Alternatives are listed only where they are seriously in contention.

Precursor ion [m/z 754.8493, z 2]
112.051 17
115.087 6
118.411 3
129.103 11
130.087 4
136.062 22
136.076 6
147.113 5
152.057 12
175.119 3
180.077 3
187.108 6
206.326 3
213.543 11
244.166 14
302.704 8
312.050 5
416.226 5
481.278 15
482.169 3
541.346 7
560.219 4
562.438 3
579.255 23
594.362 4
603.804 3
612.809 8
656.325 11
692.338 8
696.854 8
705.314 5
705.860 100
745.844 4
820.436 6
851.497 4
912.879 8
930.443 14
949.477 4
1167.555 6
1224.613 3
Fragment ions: 129.103 [y1-18]; 130.087 [y1-17]; 147.113 [y1]; 187.108 [b2]; 244.166 [y2]; 481.278 [y5-98]; 560.219 [b5]; 579.255 [y5]; 594.362 [y6-98]; 612.809 [y11-98^2]; 656.325 [y12-98^2]; 692.338 [y6]; 705.314 [y12^2]; 705.860 [parent-98^2]; 745.844 [parent-18^2]; 820.436 [y7]; 851.497 [y8-98]; 930.443 [b8]; 949.477 [y8]; 1167.555 [b11-98]; 1224.613 [y11-98]
Sequence: VSEDEEKLPAS(+79.97)PK
Reliability: confident, 99%
Modifications: phosphorylation on S11
Elemental formula: C61H102N15O27P
Monoisotopic mass: 1507.6807 Da
Mass error: +2.2 ppm
Explained intensity: 65%
Bond coverage: 8 of 12
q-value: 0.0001
Organism: Homo sapiens
Neutral mass: 1507.684 Da
Residues whose order the peaks leave open: E3-E5, P9-S11

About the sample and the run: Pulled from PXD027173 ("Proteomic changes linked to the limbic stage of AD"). Sample: Homo sapiens. Protease used: trypsin. Measured on Q Exactive HF (HCD).